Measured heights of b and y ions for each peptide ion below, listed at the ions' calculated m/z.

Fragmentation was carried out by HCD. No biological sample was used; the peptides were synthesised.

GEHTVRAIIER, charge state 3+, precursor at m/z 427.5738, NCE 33
x 175.119 rel 185 annotation y1,
x 187.071 rel 62 annotation b2,
x 209.126 rel 23 annotation y3^2,
x 304.162 rel 28 annotation y2,
x 324.130 rel 62 annotation b3,
x 340.677 rel 42 annotation b6^2,
x 379.238 rel 104 annotation y6^2,
x 417.246 rel 127 annotation y3,
x 428.772 rel 205 annotation y7^2,
x 432.738 rel 27 annotation b8^2,
x 479.296 rel 999 annotation y8^2,
x 547.825 rel 636 annotation y9^2,
x 601.367 rel 75 annotation y5,
x 751.385 rel 30 annotation b7

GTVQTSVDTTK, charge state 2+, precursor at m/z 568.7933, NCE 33
x 147.113 rel 113 annotation y1,
x 159.076 rel 175 annotation b2,
x 248.160 rel 123 annotation y2,
x 258.145 rel 62 annotation b3,
x 325.671 rel 15 annotation y6^2,
x 349.208 rel 211 annotation y3,
x 386.203 rel 30 annotation b4,
x 440.225 rel 61 annotation y8^2,
x 464.235 rel 325 annotation y4,
x 487.251 rel 28 annotation b5,
x 489.759 rel 45 annotation y9^2,
x 563.304 rel 195 annotation y5,
x 650.336 rel 493 annotation y6,
x 751.383 rel 999 annotation y7,
x 879.442 rel 375 annotation y8,
x 978.510 rel 189 annotation y9

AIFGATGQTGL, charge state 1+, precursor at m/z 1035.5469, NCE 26
x 290.171 rel 101 annotation y3,
x 389.218 rel 148 annotation b4,
x 418.230 rel 190 annotation y4,
x 460.255 rel 467 annotation b5,
x 475.251 rel 130 annotation y5,
x 561.303 rel 688 annotation b6,
x 576.299 rel 840 annotation y6,
x 618.325 rel 351 annotation b7,
x 647.336 rel 234 annotation y7,
x 704.357 rel 503 annotation y8,
x 746.383 rel 938 annotation b8,
x 847.431 rel 999 annotation b9,
x 851.426 rel 979 annotation y9,
x 904.452 rel 232 annotation b10,
x 964.510 rel 81 annotation y10

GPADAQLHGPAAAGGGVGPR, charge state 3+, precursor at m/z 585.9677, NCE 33
x 155.081 rel 861 annotation b2,
x 175.119 rel 274 annotation y1,
x 226.119 rel 471 annotation b3,
x 272.172 rel 72 annotation y2,
x 329.193 rel 171 annotation y3,
x 341.146 rel 198 annotation b4,
x 395.696 rel 76 annotation b8^2,
x 412.183 rel 44 annotation b5,
x 424.206 rel 75 annotation b9^2,
x 455.249 rel 127 annotation y11^2,
x 472.733 rel 47 annotation b10^2,
x 485.283 rel 69 annotation y5,
x 508.251 rel 77 annotation b11^2,
x 542.305 rel 182 annotation y6,
x 543.770 rel 39 annotation b12^2,
x 552.289 rel 623 annotation y13^2,
x 599.326 rel 703 annotation y7,
x 608.831 rel 169 annotation y14^2,
x 636.310 rel 187 annotation b15^2,
x 670.363 rel 517 annotation y8,
x 672.860 rel 142 annotation y15^2,
x 708.379 rel 473 annotation y16^2,
x 714.355 rel 60 annotation b17^2,
x 741.400 rel 307 annotation y9,
x 765.892 rel 663 annotation y17^2,
x 790.384 rel 111 annotation b8,
x 801.411 rel 999 annotation y18^2,
x 812.437 rel 136 annotation y10,
x 847.406 rel 78 annotation b9,
x 909.490 rel 347 annotation y11,
x 966.512 rel 660 annotation y12,
x 1103.570 rel 129 annotation y13

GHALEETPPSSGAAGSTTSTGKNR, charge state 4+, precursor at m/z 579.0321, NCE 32
x 175.119 rel 150 annotation y1,
x 195.088 rel 40 annotation b2,
x 266.125 rel 40 annotation b3,
x 288.167 rel 61 annotation y5^2,
x 289.162 rel 134 annotation y2,
x 331.683 rel 84 annotation y6^2,
x 379.209 rel 41 annotation b4,
x 382.206 rel 58 annotation y7^2,
x 417.257 rel 44 annotation y3,
x 418.201 rel 391 annotation b8^2,
x 432.216 rel 50 annotation y14^3,
x 432.730 rel 124 annotation y8^2,
x 474.278 rel 238 annotation y4,
x 493.578 rel 923 annotation y16^3,
x 504.757 rel 489 annotation y10^2,
x 508.251 rel 57 annotation b5,
x 510.243 rel 81 annotation b10^2,
x 540.276 rel 608 annotation y11^2,
x 575.326 rel 246 annotation y5,
x 575.794 rel 278 annotation y12^2,
x 604.305 rel 581 annotation y13^2,
x 647.821 rel 904 annotation y14^2,
x 662.358 rel 407 annotation y6,
x 683.335 rel 71 annotation y21^3,
x 691.337 rel 840 annotation y15^2,
x 739.863 rel 999 annotation y16^2,
x 763.406 rel 272 annotation y7,
x 835.394 rel 541 annotation b8,
x 864.453 rel 270 annotation y8,
x 951.485 rel 123 annotation y9,
x 1008.507 rel 333 annotation y10,
x 1079.544 rel 176 annotation y11,
x 1381.667 rel 47 annotation y15

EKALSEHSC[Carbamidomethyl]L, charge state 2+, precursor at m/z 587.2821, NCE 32
x 132.102 rel 39 annotation y1,
x 258.145 rel 157 annotation b2,
x 292.133 rel 242 annotation y2,
x 329.182 rel 308 annotation b3,
x 379.165 rel 99 annotation y3,
x 398.203 rel 36 annotation b7^2,
x 441.719 rel 30 annotation b8^2,
x 442.266 rel 68 annotation b4,
x 516.224 rel 424 annotation y4,
x 521.735 rel 101 annotation b9^2,
x 522.761 rel 150 annotation y9^2,
x 645.266 rel 129 annotation y5,
x 658.341 rel 23 annotation b6,
x 732.298 rel 679 annotation y6,
x 795.400 rel 74 annotation b7,
x 845.382 rel 510 annotation y7,
x 882.432 rel 46 annotation b8,
x 916.419 rel 999 annotation y8,
x 1042.462 rel 26 annotation b9

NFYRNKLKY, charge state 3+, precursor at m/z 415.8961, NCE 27
x 182.081 rel 165 annotation y1,
x 262.119 rel 46 annotation b2,
x 276.181 rel 6 annotation y4^2,
x 310.176 rel 149 annotation y2,
x 333.203 rel 7 annotation y5^2,
x 411.253 rel 94 annotation y6^2,
x 423.260 rel 101 annotation y3,
x 468.756 rel 14 annotation b7^2,
x 492.785 rel 999 annotation y7^2,
x 551.355 rel 15 annotation y4,
x 566.319 rel 707 annotation y8^2,
x 581.283 rel 18 annotation b4,
x 665.398 rel 23 annotation y5,
x 695.326 rel 15 annotation b5,
x 821.499 rel 6 annotation y6,
x 936.505 rel 31 annotation b7,
x 984.562 rel 7 annotation y7

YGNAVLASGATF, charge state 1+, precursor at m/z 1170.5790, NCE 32
x 166.086 rel 29 annotation y1,
x 221.092 rel 85 annotation b2,
x 267.134 rel 201 annotation y2,
x 335.135 rel 695 annotation b3,
x 338.171 rel 14 annotation y3,
x 406.172 rel 999 annotation b4,
x 482.225 rel 48 annotation y5,
x 505.241 rel 351 annotation b5,
x 553.262 rel 52 annotation y6,
x 618.325 rel 172 annotation b6,
x 666.346 rel 46 annotation y7,
x 689.362 rel 90 annotation b7,
x 776.394 rel 30 annotation b8,
x 833.415 rel 42 annotation b9,
x 904.452 rel 39 annotation b10

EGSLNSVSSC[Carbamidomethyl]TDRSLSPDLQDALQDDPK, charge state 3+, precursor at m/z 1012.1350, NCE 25
x 147.113 rel 41 annotation y1,
x 187.071 rel 49 annotation b2,
x 244.166 rel 999 annotation y2,
x 274.103 rel 155 annotation b3,
x 359.193 rel 155 annotation y3,
x 387.187 rel 38 annotation b4,
x 474.219 rel 49 annotation y4,
x 501.230 rel 42 annotation b5,
x 588.262 rel 54 annotation b6,
x 602.278 rel 91 annotation y5,
x 677.828 rel 246 annotation y12^2,
x 715.362 rel 69 annotation y6,
x 721.344 rel 113 annotation y13^2,
x 740.820 rel 44 annotation b14^2,
x 786.399 rel 142 annotation y7,
x 821.402 rel 38 annotation y15^2,
x 899.453 rel 102 annotation y16^2,
x 901.426 rel 130 annotation y8,
x 956.966 rel 38 annotation y17^2,
x 1003.460 rel 117 annotation b19^2,
x 1007.490 rel 206 annotation y18^2,
x 1029.485 rel 97 annotation y9,
x 1087.505 rel 90 annotation y19^2,
x 1131.021 rel 179 annotation y20^2,
x 1142.569 rel 97 annotation y10,
x 1174.537 rel 676 annotation y21^2,
x 1224.071 rel 187 annotation y22^2,
x 1257.596 rel 46 annotation y11,
x 1267.587 rel 261 annotation y23^2,
x 1324.609 rel 291 annotation y24^2,
x 1354.649 rel 294 annotation y12,
x 1441.681 rel 133 annotation y13,
x 1593.717 rel 61 annotation b15,
x 1680.749 rel 51 annotation b16

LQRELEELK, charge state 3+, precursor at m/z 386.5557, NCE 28
x 147.113 rel 326 annotation y1,
x 199.629 rel 10 annotation b3^2,
x 242.150 rel 27 annotation b2,
x 260.197 rel 330 annotation y2,
x 264.150 rel 36 annotation b4^2,
x 316.187 rel 2 annotation y5^2,
x 320.692 rel 8 annotation b5^2,
x 385.214 rel 13 annotation b6^2,
x 389.239 rel 56 annotation y3,
x 398.251 rel 18 annotation b3,
x 458.759 rel 226 annotation y7^2,
x 506.277 rel 11 annotation b8^2,
x 518.282 rel 121 annotation y4,
x 522.788 rel 999 annotation y8^2,
x 527.294 rel 121 annotation b4,
x 631.366 rel 32 annotation y5,
x 760.409 rel 19 annotation y6,
x 769.420 rel 41 annotation b6,
x 898.463 rel 140 annotation b7

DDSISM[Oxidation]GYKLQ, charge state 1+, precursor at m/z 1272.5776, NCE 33
x 147.076 rel 107 annotation y1,
x 231.061 rel 91 annotation b2,
x 260.160 rel 199 annotation y2,
x 318.093 rel 337 annotation b3,
x 388.255 rel 999 annotation y3,
x 431.177 rel 213 annotation b4,
x 518.209 rel 194 annotation b5,
x 551.319 rel 244 annotation y4,
x 608.340 rel 379 annotation y5,
x 665.245 rel 44 annotation b6,
x 722.266 rel 208 annotation b7,
x 755.376 rel 151 annotation y6,
x 842.408 rel 260 annotation y7,
x 885.329 rel 128 annotation b8,
x 1013.424 rel 59 annotation b9,
x 1042.524 rel 108 annotation y9,
x 1126.509 rel 313 annotation b10,
x 1157.551 rel 50 annotation y10

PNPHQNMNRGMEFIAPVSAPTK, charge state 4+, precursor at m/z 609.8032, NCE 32
x 147.113 rel 113 annotation y1,
x 212.103 rel 159 annotation b2,
x 248.160 rel 34 annotation y2,
x 287.640 rel 21 annotation b5^2,
x 345.213 rel 447 annotation y3,
x 350.205 rel 543 annotation y7^2,
x 385.724 rel 38 annotation y8^2,
x 416.250 rel 95 annotation y4,
x 446.215 rel 42 annotation b4,
x 469.540 rel 128 annotation b12^3,
x 503.282 rel 380 annotation y5,
x 518.563 rel 56 annotation b13^3,
x 574.273 rel 31 annotation b5,
x 602.351 rel 221 annotation y6,
x 639.285 rel 66 annotation b11^2,
x 699.404 rel 847 annotation y7,
x 703.806 rel 744 annotation b12^2,
x 710.019 rel 46 annotation y19^3,
x 742.370 rel 34 annotation y20^3,
x 770.441 rel 228 annotation y8,
x 777.340 rel 999 annotation b13^2,
x 809.424 rel 18 annotation y15^2,
x 819.357 rel 18 annotation b7,
x 833.883 rel 194 annotation b14^2,
x 869.401 rel 138 annotation b15^2,
x 995.995 rel 18 annotation y18^2

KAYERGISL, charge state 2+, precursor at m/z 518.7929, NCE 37
x 132.102 rel 59 annotation y1,
x 200.139 rel 31 annotation b2,
x 219.134 rel 109 annotation y2,
x 353.188 rel 10 annotation b6^2,
x 409.730 rel 12 annotation b7^2,
x 453.246 rel 23 annotation b8^2,
x 492.245 rel 14 annotation b4,
x 545.341 rel 80 annotation y5,
x 648.346 rel 15 annotation b5,
x 674.383 rel 109 annotation y6,
x 705.368 rel 24 annotation b6,
x 818.452 rel 25 annotation b7,
x 837.446 rel 623 annotation y7,
x 905.484 rel 21 annotation b8,
x 908.484 rel 999 annotation y8

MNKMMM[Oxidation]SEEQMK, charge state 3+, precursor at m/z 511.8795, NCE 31
x 147.113 rel 767 annotation y1,
x 246.091 rel 203 annotation b2,
x 278.153 rel 332 annotation y2,
x 374.186 rel 328 annotation b3,
x 406.212 rel 202 annotation y3,
x 535.254 rel 384 annotation y4,
x 636.267 rel 303 annotation b5,
x 644.774 rel 576 annotation y10^2,
x 664.297 rel 270 annotation y5,
x 701.795 rel 999 annotation y11^2,
x 751.329 rel 947 annotation y6,
x 898.365 rel 143 annotation y7,
x 1029.405 rel 319 annotation y8,
x 1160.445 rel 339 annotation y9